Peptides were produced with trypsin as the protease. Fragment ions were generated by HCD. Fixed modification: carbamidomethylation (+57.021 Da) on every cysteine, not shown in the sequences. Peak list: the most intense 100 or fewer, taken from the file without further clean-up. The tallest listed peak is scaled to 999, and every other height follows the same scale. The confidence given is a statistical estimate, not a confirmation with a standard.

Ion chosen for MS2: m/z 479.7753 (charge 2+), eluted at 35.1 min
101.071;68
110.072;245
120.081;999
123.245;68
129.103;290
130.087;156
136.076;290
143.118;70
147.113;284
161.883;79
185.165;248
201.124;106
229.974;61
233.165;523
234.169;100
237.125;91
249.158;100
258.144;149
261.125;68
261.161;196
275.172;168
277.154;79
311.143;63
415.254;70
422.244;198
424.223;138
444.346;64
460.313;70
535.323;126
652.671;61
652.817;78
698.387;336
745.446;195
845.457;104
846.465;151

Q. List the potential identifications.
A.
1. LFYLFQK - 0.99

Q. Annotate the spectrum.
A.
immonium Q 101.071
immonium F 120.081
y1-18 129.103
y1-17 130.087
immonium Y 136.076
y1 147.113
a2 233.165
a2 isotope 234.169
int(YL-28) 249.158
y2-17 258.144
b2 261.161
y2 275.172
int(YL) 277.154
y3 422.244
b3 424.223
y4 535.323
y5 698.387
y6 845.457

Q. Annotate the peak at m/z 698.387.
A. m/z 698.387 = y5; the last 5 residues (YLFQK), charge 1+.

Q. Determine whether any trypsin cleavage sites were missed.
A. None were missed.